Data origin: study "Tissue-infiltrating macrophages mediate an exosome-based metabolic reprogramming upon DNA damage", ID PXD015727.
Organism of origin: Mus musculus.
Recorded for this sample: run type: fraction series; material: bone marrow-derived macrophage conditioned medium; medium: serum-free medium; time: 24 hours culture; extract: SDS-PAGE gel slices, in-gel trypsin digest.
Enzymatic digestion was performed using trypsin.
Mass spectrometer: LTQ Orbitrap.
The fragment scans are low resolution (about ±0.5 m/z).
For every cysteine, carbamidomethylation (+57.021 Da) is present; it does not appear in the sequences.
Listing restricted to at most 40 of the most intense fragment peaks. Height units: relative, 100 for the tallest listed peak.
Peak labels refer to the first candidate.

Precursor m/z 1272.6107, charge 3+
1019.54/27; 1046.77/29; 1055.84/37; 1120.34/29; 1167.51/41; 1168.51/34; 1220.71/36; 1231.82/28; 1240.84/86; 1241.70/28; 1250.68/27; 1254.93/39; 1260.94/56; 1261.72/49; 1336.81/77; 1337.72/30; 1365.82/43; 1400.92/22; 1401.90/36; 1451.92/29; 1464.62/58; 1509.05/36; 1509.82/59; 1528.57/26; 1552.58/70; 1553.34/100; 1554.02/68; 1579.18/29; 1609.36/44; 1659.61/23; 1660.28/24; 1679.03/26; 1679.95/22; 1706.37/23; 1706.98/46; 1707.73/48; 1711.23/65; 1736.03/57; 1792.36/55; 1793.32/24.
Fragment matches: {"b22 2+": 1240.84, "y12": 1336.81, "y15": 1706.98, "b19 2+": 1055.84, "y12 isotope": 1337.72, "b28 2+": 1579.18, "b19-H2O 2+": 1046.77, "b20 2+": 1120.34, "b22-H2O 2+ or y11-H2O": 1231.82, "y9": 1019.54, "b30 2+": 1679.03, "b27 2+": 1528.57}
Matches:
  VFGEESNEFTNDLGEKITVELQSTEEETAELLSK	90%
PTMs: none; Formula: C164H259N39O65; Calculated monoisotopic mass: 3814.8160 Da; Mass error: -1.5 ppm; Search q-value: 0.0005; Source protein: Inositol polyphosphate 1-phosphatase (Inpp1, P49442); Protein positions: 76-109; Species: Mus musculus; Neutral mass: 3814.810 Da